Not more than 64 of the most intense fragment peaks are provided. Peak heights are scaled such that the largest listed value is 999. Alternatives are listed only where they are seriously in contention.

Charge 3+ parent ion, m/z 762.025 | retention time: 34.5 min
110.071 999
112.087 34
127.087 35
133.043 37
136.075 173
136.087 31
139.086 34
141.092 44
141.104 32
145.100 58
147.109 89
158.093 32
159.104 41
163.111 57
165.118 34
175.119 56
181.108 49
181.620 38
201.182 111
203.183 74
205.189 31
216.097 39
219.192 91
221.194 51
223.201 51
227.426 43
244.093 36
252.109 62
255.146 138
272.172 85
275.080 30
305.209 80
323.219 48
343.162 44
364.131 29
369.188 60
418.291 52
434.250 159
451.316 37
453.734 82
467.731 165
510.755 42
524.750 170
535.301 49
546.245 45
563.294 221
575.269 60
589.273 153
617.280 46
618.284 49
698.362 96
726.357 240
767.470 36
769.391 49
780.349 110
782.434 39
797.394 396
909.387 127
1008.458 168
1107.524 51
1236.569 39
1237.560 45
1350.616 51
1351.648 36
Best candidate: [+304.2054]-EEYAHNEVVEYAC[+57.0215]NPR (very strong)
Formula: C91[13C]7H146N27[15N]O33S
Calculated monoisotopic mass: 2283.0533 Da
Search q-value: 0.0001
Protein match: Complement factor H (CFH, A0A452FF76)
Protein positions: 646-661
Organism: Capra hircus
Residues the ladder does not order: C13-N14
Interpreted peaks:
ion	m/z
y1	175.119
y2	272.172
y4	546.245
y5	617.280
y6	780.349
y7	909.387
y8	1008.458
y9	1107.524
y10	1236.569
y11	1350.616
b1	434.250
b2	563.294
b3	726.357
b4	797.394
b5++	467.731
b6++	524.750
b7++	589.273
y1-NH3	158.093
y2-NH3	255.146
y3-NH3	369.188
a2	535.301
a3	698.362
internal NE-CO	216.097
internal NE	244.093
internal HN	252.109
internal C[+57.0215]N	275.080
internal NEV	343.162
immonium H	110.071
immonium R-NH3	112.087
immonium C(cam)	133.043
immonium Y	136.075
tag ion	305.209

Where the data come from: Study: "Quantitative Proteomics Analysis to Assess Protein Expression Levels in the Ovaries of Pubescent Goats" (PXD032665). The sample was obtained from Capra hircus. Conditions of this sample: strain: Anhui white goat; material: ovary; itraq mix: prepubertal and pubertal ovaries. enzyme=trypsin. Which instrument? Q Exactive HF.